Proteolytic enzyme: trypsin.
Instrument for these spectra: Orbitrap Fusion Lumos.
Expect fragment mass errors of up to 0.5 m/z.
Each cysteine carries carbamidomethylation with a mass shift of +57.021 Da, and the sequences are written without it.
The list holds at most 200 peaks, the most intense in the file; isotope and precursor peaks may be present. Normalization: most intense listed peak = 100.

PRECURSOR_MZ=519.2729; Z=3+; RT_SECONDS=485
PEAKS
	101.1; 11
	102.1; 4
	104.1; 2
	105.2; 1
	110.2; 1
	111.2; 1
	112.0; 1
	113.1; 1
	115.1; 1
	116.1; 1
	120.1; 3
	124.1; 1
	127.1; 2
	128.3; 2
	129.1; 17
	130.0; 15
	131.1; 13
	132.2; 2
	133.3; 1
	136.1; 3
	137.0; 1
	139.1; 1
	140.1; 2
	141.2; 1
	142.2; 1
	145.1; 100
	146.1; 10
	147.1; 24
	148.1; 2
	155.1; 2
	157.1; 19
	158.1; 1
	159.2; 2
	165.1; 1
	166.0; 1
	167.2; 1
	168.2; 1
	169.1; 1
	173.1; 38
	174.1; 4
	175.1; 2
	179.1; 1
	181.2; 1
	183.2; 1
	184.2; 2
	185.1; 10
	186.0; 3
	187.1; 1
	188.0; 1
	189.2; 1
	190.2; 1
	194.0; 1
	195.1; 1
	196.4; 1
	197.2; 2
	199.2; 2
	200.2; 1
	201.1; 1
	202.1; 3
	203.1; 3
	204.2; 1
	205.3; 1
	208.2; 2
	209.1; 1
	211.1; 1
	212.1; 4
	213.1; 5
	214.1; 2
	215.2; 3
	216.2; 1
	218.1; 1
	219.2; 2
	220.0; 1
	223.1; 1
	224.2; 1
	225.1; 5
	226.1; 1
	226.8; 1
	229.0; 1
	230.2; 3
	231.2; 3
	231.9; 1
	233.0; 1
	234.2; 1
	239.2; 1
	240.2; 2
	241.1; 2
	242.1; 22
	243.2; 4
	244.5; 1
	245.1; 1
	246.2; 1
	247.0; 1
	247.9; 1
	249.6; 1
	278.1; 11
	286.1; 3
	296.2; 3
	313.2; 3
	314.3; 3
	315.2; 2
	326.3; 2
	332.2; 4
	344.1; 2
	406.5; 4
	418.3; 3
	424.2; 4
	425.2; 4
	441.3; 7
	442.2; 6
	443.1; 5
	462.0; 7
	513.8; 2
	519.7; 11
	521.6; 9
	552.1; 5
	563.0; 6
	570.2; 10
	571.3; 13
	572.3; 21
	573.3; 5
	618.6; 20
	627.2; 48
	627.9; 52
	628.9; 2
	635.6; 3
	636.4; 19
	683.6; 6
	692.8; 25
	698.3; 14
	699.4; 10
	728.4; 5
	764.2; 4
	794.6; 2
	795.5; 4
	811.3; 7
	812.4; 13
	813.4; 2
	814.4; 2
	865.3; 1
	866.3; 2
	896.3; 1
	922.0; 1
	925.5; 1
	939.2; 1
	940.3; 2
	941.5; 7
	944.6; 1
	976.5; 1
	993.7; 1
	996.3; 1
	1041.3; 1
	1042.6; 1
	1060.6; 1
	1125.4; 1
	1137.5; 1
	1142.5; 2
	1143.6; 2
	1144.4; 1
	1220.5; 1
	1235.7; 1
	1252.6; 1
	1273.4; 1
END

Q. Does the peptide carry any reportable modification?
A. No.

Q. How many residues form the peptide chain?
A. 13 residues.

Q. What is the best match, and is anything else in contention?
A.
* TAIQTTEIKEYMK, probability 0.99

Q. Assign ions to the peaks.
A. M immonium (104.1), y1-H2O+ (129.1), Y immonium (136.1), a2+ (145.1), y1+ (147.1), b2+ (173.1), y2+ (278.1), b3+ (286.1), y3+ (441.3), y8++ (521.6), y4+ (570.2), y9++ (572.3), y10-H2O++ or y10-NH3++ (627.2), y11++ (692.8), y5+ (698.3), y6+ (811.3), y9+ (1142.5)